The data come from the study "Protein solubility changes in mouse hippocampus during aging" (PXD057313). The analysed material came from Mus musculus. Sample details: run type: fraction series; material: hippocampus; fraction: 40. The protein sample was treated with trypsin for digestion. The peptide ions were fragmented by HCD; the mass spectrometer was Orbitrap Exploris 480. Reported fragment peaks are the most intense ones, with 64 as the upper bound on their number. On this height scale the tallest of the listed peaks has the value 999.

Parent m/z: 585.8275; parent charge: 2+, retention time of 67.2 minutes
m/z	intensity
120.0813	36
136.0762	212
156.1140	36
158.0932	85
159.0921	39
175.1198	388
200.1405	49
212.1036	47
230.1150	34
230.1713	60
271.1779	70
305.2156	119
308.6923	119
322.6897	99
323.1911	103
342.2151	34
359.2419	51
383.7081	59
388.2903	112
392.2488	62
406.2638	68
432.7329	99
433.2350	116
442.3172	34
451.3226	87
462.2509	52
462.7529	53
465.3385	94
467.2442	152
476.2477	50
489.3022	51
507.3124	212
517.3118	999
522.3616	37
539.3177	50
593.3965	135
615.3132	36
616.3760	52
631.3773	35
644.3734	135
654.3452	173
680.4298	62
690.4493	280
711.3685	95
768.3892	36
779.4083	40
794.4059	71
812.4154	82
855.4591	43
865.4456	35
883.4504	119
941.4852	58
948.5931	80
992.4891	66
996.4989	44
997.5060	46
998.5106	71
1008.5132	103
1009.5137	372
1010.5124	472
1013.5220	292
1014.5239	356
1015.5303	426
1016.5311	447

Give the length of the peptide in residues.
8 residues in total.

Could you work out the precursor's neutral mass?
It is 1169.640 Da, since (m/z − 1.00728) × 2 gives that value.

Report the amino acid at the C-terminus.
R (arginine).

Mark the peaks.
175.1198 = y1+ +R, 359.2419 = y3+ +AL, 517.3118 = y5+ +GT, 779.4083 = y7+ +FD, 392.2488 = b1+ +[TMTpro]-S, 539.3177 = b2+ +F, 654.3452 = b3+ +D, 711.3685 = b4+ +G, 812.4154 = b5+ +T, 883.4504 = b6+ +A, 158.0932 = y1-NH3+, 271.1779 = y2-NH3+, 342.2151 = y3-NH3+, 615.3132 = y6-NH3+, 794.4059 = b5-H2O+, 865.4456 = b6-H2O+, 855.4591 = a6+, 212.1036 = int(GTA-H2O), 230.1150 = int(GTA), 120.0813 = Imm-F, 305.2156 = tag ion

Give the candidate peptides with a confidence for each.
#1 [TMTpro]-SFDGTALR | very high, 99%

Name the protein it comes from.
HEAT repeat-containing protein 3 (Heatr3, Q8BQM4), residues 223 to 230.

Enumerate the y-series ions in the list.
y1, y3, y5 and y7.

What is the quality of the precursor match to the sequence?
Calculated m/z: 585.8255; error: +3.3 ppm.